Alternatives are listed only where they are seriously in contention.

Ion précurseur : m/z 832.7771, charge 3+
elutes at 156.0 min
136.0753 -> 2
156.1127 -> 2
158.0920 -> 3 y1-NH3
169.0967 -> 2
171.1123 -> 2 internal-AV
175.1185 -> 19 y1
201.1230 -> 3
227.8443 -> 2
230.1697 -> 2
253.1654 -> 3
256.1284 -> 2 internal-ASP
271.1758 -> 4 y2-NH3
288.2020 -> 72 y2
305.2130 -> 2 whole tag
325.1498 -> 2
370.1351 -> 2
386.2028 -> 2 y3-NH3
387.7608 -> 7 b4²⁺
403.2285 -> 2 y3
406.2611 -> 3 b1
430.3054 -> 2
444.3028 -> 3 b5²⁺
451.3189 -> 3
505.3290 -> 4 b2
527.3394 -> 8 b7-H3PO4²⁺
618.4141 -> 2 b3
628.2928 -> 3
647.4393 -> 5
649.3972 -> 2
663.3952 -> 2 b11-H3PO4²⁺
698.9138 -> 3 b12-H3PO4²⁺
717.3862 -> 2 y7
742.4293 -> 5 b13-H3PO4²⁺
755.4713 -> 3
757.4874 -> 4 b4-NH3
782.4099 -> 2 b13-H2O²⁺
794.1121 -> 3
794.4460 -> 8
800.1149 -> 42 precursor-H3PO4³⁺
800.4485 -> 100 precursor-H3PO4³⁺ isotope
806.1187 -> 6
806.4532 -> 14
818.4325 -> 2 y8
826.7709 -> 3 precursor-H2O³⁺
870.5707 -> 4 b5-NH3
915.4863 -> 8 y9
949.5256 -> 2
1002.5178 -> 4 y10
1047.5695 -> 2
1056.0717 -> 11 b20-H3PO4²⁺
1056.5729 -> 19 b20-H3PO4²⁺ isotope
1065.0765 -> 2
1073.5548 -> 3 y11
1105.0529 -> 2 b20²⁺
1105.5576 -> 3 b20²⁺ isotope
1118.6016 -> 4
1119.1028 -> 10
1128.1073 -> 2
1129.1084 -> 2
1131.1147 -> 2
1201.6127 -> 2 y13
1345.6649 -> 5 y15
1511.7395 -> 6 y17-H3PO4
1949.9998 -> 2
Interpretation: [TMTpro]-TVIRLPS[Phospho]GSGAASPTGSAVDIR
Est. probability: 0.99
PTMs: a TMTpro tag on the N-terminus and phosphorylation on S7; Theoretical neutral mass: 2495.3070 Da; Precursor error: +1.0 ppm; Intensity explained: 79%; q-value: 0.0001; Protein: Neuroblast differentiation-associated protein AHNAK (AHNAK, Q09666); Species: Homo sapiens; Observed mass: 2495.309 Da

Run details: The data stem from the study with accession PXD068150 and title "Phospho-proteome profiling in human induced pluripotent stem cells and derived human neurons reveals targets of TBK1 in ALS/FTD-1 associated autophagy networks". Origin (species): Homo sapiens. Sample details: method: TMTpro 18-plex, Orbitrap HCD MS2. Proteins were proteolysed with trypsin. Fragmentation was carried out by HCD.